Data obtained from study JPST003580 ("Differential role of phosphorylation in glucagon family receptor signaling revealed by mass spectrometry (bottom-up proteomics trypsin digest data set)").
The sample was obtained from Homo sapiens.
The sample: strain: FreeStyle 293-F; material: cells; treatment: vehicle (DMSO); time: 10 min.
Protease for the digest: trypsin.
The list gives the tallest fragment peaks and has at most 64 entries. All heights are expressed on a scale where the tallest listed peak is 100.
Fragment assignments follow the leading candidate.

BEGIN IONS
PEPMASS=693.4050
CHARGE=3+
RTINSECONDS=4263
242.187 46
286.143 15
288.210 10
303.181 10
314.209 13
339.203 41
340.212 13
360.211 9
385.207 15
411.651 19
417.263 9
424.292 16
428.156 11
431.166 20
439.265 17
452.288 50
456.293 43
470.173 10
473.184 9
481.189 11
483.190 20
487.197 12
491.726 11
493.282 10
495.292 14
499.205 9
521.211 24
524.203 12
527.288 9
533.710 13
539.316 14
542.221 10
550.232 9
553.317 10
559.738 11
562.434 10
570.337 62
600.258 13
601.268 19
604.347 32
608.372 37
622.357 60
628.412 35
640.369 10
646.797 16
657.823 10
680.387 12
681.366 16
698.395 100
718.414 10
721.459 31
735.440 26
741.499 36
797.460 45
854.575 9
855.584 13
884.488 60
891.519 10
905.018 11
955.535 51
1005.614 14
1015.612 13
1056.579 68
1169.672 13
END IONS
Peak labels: y4 = 456.293; y5 = 570.337; y6 = 698.395; y7 = 797.460; y8 = 884.488; y9 = 955.535; y10 = 1056.579; y11 = 1169.672; y17^2 = 905.018; b4 = 495.292; b5 = 608.372; b6 = 721.459; y4-NH3 = 439.265; y5-NH3 = 553.317; y6-NH3 = 681.366; b8-H2O = 891.519; b9-NH3 = 1005.614; a2 = 242.187; LIS internal = 314.209; LPQ internal = 339.203; LPQL internal = 452.288; PQLIS internal = 539.316; PQLIST internal = 640.369
Shortlist:
* [+57.0215]-VLPQLISTITASVQNPALR (confidence 70%)
Observed mass: 2077.193 Da